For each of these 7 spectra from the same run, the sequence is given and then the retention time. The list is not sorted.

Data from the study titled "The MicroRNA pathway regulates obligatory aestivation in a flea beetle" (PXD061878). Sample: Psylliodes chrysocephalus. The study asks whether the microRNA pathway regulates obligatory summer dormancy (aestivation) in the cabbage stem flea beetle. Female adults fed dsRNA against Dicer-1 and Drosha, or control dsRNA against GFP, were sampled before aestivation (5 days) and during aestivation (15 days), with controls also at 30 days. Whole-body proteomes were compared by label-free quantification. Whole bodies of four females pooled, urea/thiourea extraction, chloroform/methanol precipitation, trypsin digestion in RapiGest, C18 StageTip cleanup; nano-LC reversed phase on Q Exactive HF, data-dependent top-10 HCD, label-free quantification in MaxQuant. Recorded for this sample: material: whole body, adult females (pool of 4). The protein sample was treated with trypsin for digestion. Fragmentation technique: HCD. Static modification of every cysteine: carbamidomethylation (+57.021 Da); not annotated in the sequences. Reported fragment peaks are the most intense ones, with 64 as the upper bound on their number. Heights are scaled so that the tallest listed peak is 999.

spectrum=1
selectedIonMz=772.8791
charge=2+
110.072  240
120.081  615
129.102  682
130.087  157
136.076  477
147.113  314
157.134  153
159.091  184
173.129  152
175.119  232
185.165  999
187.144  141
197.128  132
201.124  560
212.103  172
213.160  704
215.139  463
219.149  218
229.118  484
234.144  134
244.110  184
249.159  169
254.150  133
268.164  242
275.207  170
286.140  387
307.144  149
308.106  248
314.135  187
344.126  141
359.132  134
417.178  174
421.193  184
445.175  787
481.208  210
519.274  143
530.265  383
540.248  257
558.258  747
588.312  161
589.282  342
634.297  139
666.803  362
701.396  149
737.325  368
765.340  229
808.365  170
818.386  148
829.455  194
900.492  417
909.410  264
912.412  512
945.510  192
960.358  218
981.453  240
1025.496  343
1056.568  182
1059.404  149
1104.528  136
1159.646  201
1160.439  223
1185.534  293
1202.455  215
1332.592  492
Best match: VIFCLFMDEDKK
Confidence: 0.99
Annotated peaks: 120.081: immonium F, 129.102: y1-H2O, 130.087: y1-NH3, 147.113: y1, 185.165: a2, 213.160: b2, 275.207: y2, 421.193: internal-IFC, 519.274: y4, 634.297: y5, 666.803: y10^2+, 765.340: y6, 912.412: y7, 1025.496: y8, 1185.534: y9, 1332.592: y10
RT: 53.7 min

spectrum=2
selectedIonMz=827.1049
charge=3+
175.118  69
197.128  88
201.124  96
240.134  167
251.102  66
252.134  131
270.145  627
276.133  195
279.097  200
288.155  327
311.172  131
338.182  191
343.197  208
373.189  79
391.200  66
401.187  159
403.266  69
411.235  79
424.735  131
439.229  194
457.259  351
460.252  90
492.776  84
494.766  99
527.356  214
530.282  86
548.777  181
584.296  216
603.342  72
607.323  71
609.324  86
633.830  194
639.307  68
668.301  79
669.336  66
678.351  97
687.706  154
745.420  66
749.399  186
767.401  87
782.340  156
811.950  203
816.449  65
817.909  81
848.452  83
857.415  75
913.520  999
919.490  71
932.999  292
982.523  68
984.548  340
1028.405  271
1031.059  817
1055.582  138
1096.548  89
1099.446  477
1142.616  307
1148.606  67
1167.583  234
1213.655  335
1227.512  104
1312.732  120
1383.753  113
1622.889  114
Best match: LSSMPVGGGAPAAAVASAAPAAAAEQKK
Confidence: 0.99
Annotated peaks: 197.128: internal-PV, 201.124: b2, 240.134: internal-APA, 270.145: b3-H2O, 288.155: b3, 311.172: internal-PVGG, 401.187: b4-H2O, 403.266: y3, 439.229: internal-PVGGGA, 457.259: y9^2+, 492.776: y10^2+, 603.342: y5, 607.323: y13^2+, 745.420: y7, 811.950: y18^2+, 816.449: y8, 857.415: b10, 913.520: y9, 932.999: y22^2+, 982.523: y23^2+, 984.548: y10, 1031.059: y24^2+, 1055.582: y11, 1096.548: b13, 1142.616: y12, 1167.583: b14, 1213.655: y13, 1312.732: y14, 1383.753: y15, 1622.889: y18
RT: 38.5 min

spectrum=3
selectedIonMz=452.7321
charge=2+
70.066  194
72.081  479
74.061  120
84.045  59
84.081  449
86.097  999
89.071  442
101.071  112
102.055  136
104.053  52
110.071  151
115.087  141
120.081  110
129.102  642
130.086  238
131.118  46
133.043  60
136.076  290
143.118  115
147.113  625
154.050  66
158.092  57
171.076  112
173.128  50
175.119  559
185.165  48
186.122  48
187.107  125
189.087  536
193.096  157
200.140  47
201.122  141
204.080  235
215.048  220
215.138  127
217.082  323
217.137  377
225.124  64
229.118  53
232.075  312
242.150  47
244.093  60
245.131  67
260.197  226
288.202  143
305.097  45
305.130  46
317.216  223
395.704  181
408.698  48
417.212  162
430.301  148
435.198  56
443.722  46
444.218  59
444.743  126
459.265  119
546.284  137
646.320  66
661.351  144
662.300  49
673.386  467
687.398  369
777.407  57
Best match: ACNELGIK
Confidence: 0.99
Annotated peaks: 84.045: immonium E-H2O, 84.081: immonium K-NH3, 86.097: immonium L/I, 102.055: immonium E, 129.102: y1-H2O, 130.086: y1-NH3, 133.043: immonium C(cam), 147.113: y1, 204.080: a2, 232.075: b2, 260.197: y2, 317.216: y3, 408.698: y7-NH3^2+, 417.212: y7^2+, 430.301: y4, 443.722: precursor-H2O^2+, 444.218: precursor-NH3^2+, 673.386: y6
RT: 18.9 min

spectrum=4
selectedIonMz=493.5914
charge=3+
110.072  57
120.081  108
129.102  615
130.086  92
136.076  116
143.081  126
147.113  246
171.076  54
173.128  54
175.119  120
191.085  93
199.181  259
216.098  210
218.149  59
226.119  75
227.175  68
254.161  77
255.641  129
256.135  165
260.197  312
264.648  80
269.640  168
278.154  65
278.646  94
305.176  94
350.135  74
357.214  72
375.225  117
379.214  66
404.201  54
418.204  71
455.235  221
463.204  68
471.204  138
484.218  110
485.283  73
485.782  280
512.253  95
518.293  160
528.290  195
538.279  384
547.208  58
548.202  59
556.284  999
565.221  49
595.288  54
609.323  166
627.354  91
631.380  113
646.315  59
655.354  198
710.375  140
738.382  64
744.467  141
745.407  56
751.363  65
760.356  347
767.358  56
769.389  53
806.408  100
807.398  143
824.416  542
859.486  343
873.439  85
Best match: RPSNTVNTAYDLK
Confidence: 0.99
Annotated peaks: 129.102: y1-H2O, 130.086: y1-NH3, 136.076: immonium Y, 147.113: y1, 216.098: internal-NT, 254.161: b2, 260.197: y2, 269.640: b5-H2O^2+, 278.646: b5^2+, 350.135: internal-AYD, 357.214: y3-H2O, 375.225: y3, 404.201: y7-NH3^2+, 455.235: b4, 528.290: a5, 538.279: y4, 556.284: b5, 609.323: y5, 627.354: a6, 655.354: b6, 710.375: y6, 769.389: b7, 806.408: y7-H2O, 807.398: y7-NH3, 824.416: y7
RT: 18.9 min

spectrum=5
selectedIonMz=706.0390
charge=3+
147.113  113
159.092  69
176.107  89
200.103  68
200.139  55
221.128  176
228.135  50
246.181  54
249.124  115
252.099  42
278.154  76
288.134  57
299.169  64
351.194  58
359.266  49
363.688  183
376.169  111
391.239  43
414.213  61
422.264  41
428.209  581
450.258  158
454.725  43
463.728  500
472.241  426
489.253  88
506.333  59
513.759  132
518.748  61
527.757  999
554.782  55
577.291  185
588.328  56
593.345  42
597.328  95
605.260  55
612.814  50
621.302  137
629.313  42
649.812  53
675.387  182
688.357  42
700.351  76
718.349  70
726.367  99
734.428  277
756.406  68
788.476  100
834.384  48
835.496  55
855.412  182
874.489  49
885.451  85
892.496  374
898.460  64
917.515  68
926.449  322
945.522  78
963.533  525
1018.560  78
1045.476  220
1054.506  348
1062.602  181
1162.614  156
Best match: RGHVFEEAQVAGTPMFIVK
Confidence: 0.99
Annotated peaks: 147.113: y1, 200.103: internal-AQ, 200.139: internal-QV-CO, 228.135: internal-QV, 246.181: y2, 299.169: b5^2+, 359.266: y3, 363.688: b6^2+, 376.169: internal-PMF, 422.264: a4, 428.209: b7^2+, 450.258: b4, 454.725: b8-H2O^2+, 463.728: b8^2+, 489.253: internal-PMFI, 506.333: y4, 518.748: b9-H2O^2+, 527.757: b9^2+, 577.291: b10^2+, 597.328: b5, 612.814: b11^2+, 726.367: b6, 734.428: y6, 855.412: b7, 874.489: y8-H2O, 892.496: y8, 926.449: b8, 945.522: y9-H2O, 963.533: y9, 1054.506: b9, 1062.602: y10
Looks chimeric with: NGPVCEYFGITR/2 at m/z 706.84, with 593.345: y5, 756.406: y6, 885.451: y7, 1045.476: y8
RT: 43.7 min

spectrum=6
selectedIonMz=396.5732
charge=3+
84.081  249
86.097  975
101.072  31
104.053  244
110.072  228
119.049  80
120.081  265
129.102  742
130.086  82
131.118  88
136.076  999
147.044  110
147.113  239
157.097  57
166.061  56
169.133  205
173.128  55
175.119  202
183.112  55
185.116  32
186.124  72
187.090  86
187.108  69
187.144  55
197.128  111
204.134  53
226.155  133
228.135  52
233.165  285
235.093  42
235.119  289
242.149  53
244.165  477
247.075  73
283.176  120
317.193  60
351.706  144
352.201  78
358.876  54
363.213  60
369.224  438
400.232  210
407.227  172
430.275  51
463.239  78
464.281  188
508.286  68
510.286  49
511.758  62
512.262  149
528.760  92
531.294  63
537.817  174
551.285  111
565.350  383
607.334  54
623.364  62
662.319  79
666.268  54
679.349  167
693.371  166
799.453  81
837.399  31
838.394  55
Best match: LFKPHPVPPR
Confidence: 0.99
Annotated peaks: 84.081: immonium K-NH3, 86.097: immonium L/I, 110.072: immonium H, 120.081: immonium F, 175.119: y1, 185.116: y3^2+, 186.124: b3-H2O^2+, 233.165: a2, 283.176: y5^2+, 351.706: y6^2+, 352.201: y3-NH3, 358.876: y9^3+, 363.213: internal-KPH, 369.224: y3, 400.232: y7^2+, 464.281: y8^2+, 510.286: internal-FKPH, 537.817: y9^2+, 565.350: y5, 623.364: b5, 799.453: y7
RT: 18.2 min

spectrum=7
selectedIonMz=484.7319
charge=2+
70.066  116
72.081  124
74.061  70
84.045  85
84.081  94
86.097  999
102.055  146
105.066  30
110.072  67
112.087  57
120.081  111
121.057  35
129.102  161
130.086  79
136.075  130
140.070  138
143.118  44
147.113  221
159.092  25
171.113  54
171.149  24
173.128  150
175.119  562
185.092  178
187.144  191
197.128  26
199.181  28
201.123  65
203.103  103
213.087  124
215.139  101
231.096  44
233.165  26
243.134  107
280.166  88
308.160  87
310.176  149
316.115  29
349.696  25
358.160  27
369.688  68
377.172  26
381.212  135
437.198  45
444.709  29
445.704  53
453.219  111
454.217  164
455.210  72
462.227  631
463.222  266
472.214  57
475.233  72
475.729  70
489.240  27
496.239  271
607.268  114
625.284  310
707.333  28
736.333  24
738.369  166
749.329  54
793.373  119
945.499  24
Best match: ETLEDAYK
Confidence: 0.99
Annotated peaks: 74.061: immonium T, 84.045: immonium E-H2O, 84.081: immonium K-NH3, 86.097: immonium L/I, 102.055: a1, 129.102: y1-H2O, 130.086: y1-NH3, 136.075: immonium Y, 147.113: y1, 187.144: internal-TL-CO, 197.128: internal-TL-H2O, 203.103: a2, 213.087: b2-H2O, 215.139: internal-TL, 231.096: b2, 243.134: internal-LE, 310.176: y2, 316.115: internal-EDA, 358.160: internal-LED, 369.688: y6^2+, 381.212: y3, 455.210: b4-H2O, 475.729: precursor-H2O^2+, 496.239: y4, 607.268: y5-H2O, 625.284: y5, 738.369: y6
RT: 20.9 min